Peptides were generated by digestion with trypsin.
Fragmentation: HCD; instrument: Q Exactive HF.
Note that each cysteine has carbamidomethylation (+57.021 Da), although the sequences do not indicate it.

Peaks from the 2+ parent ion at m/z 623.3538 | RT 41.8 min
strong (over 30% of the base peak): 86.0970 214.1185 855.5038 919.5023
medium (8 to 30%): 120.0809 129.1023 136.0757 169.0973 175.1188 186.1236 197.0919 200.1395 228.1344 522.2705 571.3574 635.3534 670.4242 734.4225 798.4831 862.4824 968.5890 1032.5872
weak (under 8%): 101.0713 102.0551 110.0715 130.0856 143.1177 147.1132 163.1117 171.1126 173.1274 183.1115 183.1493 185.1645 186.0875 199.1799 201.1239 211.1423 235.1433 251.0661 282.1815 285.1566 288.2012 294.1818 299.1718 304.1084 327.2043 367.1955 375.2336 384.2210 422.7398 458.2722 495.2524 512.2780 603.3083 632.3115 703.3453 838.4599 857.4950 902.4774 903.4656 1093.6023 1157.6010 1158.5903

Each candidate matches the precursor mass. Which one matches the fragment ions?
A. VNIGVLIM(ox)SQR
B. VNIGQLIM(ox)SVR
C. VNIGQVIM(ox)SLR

C = VNIGQVIM(ox)SLR. b and y ions that find a matching peak: 7 for A, 9 for B and 13 for C.

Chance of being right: 0.99
Peak labels: immonium L/I = 86.0970; immonium Q = 101.0713; internal-IG-CO = 143.1177; internal-IG = 171.1126; internal-SL-CO = 173.1274; y1 = 175.1188; internal-SL-H2O = 183.1115; internal-GQ = 186.0875; a2 = 186.1236; b2-NH3 = 197.0919; internal-NI-CO = 200.1395; internal-SL = 201.1239; b2 = 214.1185; internal-NI = 228.1344; internal-NIG = 285.1566; y2 = 288.2012; internal-IGQ = 299.1718; b3 = 327.2043; b4-NH3 = 367.1955; y3 = 375.2336; b4 = 384.2210; y7-H2O++ = 422.7398; y4-CH4SO = 458.2722; b5-NH3 = 495.2524; b5 = 512.2780; y4 = 522.2705; y5-CH4SO = 571.3574; y5 = 635.3534; y6-CH4SO = 670.4242; y6 = 734.4225; y7-CH4SO = 798.4831; y8-CH4SO = 855.5038; y7 = 862.4824; y8-NH3 = 902.4774; y8 = 919.5023; y9-CH4SO = 968.5890; y9 = 1032.5872